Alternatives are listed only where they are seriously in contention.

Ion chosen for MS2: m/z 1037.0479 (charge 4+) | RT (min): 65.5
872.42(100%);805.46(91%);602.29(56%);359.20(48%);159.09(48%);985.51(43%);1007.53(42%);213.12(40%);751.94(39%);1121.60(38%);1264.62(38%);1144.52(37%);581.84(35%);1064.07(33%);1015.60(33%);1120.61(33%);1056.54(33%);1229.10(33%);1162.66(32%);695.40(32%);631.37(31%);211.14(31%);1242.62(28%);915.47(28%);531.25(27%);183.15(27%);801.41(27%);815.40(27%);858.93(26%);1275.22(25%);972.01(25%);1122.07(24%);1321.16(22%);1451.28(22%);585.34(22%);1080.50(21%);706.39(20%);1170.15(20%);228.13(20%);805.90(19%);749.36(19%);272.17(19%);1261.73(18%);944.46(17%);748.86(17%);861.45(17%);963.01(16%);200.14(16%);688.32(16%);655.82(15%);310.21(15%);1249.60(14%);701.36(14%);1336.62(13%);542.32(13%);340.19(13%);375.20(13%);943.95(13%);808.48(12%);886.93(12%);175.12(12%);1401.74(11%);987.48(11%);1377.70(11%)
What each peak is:
  872.42 y9
  805.46 b8
  602.29 y6
  359.20 y3
  159.09 immonium W
  985.51 y10
  751.94 b14²⁺
  581.84 b11²⁺
  1015.60 b10
  1056.54 y11
  1162.66 b11
  695.40 b13²⁺
  631.37 b12²⁺
  211.14 internal-PI
  1242.62 y12
  531.25 y5
  183.15 internal-PI-CO
  815.40 y8
  585.34 internal-PIFVQ
  706.39 b7
  228.13 internal-VQ
  272.17 y2
  1261.73 b12
  963.01 y18²⁺
  200.14 internal-VQ-CO
  310.21 internal-VPI
  701.36 y7
  375.20 internal-FVQ
  808.48 b15²⁺
  175.12 y1
Assignment: VVIEHGAVPIFVQLLASQ[Deamidated]SDDVREQAVWALGNVAGDSPR as its M+1 isotope (medium); or VVIEHGAVPIFVQLLASQSDDVREQ[Deamidated]AVWALGNVAGDSPR as its M+1 isotope (very low)
Neutral mass: 4144.162 Da (M+1 peak)

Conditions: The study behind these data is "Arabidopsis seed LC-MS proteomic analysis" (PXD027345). Source organism: Arabidopsis thaliana. Recorded for this sample: strain: Columbia-0; material: germinating seeds; genotype: wild type; extract: total protein, chloroform/methanol precipitation, tryptic digest. The enzyme used for digestion was trypsin. Spectra from Q Exactive HF, fragmentation method HCD.